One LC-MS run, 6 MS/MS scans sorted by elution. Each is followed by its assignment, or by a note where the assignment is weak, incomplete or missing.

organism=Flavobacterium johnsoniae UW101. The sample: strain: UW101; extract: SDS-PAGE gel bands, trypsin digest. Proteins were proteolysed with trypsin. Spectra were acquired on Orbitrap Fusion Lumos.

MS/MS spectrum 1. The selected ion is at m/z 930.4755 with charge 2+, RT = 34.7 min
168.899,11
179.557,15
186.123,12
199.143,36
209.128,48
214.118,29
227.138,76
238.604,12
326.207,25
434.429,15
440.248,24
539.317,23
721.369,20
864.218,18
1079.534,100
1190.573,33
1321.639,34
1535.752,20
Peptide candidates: {"(+42.01)-LAVNVNQPNFSTEEKK": 0.40}
Marked peaks: 186.123 [internal VN-CO], 199.143 [a2], 209.128 [b2-H2O], 214.118 [internal VN], 227.138 [b2], 326.207 [b3], 440.248 [b4], 539.317 [b5], 721.369 [y6], 1079.534 [y9], 1190.573 [y10-NH3], 1321.639 [y11]

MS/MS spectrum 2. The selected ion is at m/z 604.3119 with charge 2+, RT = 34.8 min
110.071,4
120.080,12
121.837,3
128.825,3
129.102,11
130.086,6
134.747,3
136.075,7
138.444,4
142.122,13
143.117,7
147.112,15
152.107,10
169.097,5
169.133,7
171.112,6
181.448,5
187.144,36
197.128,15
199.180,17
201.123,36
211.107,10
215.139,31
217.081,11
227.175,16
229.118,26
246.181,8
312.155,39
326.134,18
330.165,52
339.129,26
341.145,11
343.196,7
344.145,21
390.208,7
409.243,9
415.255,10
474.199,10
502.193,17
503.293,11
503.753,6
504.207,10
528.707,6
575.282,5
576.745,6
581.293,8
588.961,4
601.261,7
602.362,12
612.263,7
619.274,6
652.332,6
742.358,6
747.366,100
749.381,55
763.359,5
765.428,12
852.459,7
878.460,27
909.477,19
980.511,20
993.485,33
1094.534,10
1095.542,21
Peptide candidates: no peptide assigned

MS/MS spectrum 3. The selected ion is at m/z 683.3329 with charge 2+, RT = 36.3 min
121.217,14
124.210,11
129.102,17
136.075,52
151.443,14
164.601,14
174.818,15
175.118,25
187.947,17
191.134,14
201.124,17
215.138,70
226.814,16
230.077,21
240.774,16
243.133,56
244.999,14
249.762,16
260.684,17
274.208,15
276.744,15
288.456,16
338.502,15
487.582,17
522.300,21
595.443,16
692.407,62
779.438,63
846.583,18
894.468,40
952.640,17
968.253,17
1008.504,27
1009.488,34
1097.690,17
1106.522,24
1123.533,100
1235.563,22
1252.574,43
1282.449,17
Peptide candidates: {"IENDN(+0.98)SGLTFVR": 0.99}
Chemical formula: C58H92N16O22 | Precursor mass error: -4.4 ppm | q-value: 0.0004 | Source protein: Heat shock protein Hsp90 (Fjoh_0260, A5FND0) | Species: Flavobacterium johnsoniae
Marked peaks: 175.118 [y1], 215.138 [a2], 230.077 [internal ND], 243.133 [b2], 522.300 [y4], 692.407 [y6], 779.438 [y7], 894.468 [y8], 1009.488 [y9], 1123.533 [y10], 1252.574 [y11]

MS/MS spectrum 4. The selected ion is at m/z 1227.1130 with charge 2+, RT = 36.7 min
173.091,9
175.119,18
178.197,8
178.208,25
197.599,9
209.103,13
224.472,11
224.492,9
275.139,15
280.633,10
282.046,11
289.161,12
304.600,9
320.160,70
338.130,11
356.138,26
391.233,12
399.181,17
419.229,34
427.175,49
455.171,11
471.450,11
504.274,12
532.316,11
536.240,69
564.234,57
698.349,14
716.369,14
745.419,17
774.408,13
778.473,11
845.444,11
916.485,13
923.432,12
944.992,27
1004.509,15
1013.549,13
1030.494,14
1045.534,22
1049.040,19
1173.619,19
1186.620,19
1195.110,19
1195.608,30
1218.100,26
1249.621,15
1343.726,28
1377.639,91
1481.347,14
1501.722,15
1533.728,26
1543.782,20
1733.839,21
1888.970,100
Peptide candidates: {"MSHAHPTFAEAVKEAALAATENR via the M+1 peak": 0.90}
Chemical formula: C105H166N32O34S | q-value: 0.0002 | Source protein: Dihydrolipoyl dehydrogenase (Fjoh_2133, A5FI10) | Species: Flavobacterium johnsoniae
Marked peaks: 173.091 [internal AT], 175.119 [y1], 209.103 [internal HA], 289.161 [y2], 320.160 [internal TFA], 338.130 [b3-H2O], 356.138 [b3], 399.181 [a4], 427.175 [b4], 536.240 [a5], 564.234 [b5], 774.408 [y7], 845.444 [y8], 916.485 [y9], 944.992 [y18²⁺], 1004.509 [y19-H2O²⁺], 1045.534 [y10], 1049.040 [y20²⁺], 1173.619 [y11], 1218.100 [precursor-NH3²⁺], 1343.726 [y13], 1888.970 [y18]

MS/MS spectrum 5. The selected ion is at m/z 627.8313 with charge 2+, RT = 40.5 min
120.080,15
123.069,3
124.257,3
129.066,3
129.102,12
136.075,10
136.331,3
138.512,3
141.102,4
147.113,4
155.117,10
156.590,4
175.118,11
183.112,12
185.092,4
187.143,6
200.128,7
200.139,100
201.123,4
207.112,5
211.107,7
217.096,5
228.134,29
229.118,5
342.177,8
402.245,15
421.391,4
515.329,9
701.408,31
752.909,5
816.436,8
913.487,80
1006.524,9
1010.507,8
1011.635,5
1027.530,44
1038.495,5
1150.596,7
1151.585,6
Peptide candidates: {"NINPDWIGGIR": 0.99}
Chemical formula: C56H87N17O16 | Precursor mass error: -2.9 ppm | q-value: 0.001 | Source protein: SusC-like TonB-dependent receptor (Fjoh_0403, A5FMY7) | Species: Flavobacterium johnsoniae
Marked peaks: 175.118 [y1], 200.139 [a2], 211.107 [b2-NH3], 228.134 [b2], 342.177 [b3], 402.245 [y4], 515.329 [y5], 701.408 [y6], 816.436 [y7], 913.487 [y8], 1010.507 [y9-NH3], 1027.530 [y9]

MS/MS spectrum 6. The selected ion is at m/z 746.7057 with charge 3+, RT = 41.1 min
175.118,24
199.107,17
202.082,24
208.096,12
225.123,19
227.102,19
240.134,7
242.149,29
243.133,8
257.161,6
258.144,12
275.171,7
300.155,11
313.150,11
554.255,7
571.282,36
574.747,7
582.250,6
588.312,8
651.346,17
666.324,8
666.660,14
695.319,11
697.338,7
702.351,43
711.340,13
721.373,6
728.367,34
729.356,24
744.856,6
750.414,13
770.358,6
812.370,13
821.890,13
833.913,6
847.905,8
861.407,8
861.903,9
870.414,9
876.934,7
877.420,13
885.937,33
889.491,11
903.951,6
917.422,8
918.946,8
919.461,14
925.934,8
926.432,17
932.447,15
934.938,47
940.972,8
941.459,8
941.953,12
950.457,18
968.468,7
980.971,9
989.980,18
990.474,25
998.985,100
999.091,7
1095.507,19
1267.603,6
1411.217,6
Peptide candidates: {"LQPESQNLNEVVVVGYGVQK, carrying a calcium ion in place of two protons (+37.947 Da) at an undetermined site": 0.40}
Marked peaks: 225.123 [b2-NH3], 242.149 [b2], 257.161 [y2-H2O], 258.144 [y2-NH3], 275.171 [y2], 651.346 [y6], 666.324 [y18³⁺], 666.660 [y18³⁺+i], 721.373 [y13²⁺], 750.414 [y7], 833.913 [y15-NH3²⁺], 876.934 [y16-H2O²⁺], 877.420 [y16-NH3²⁺], 885.937 [y16²⁺], 941.459 [y17-H2O²⁺], 941.953 [y17-NH3²⁺], 950.457 [y17²⁺], 989.980 [y18-H2O²⁺], 990.474 [y18-NH3²⁺], 998.985 [y18²⁺]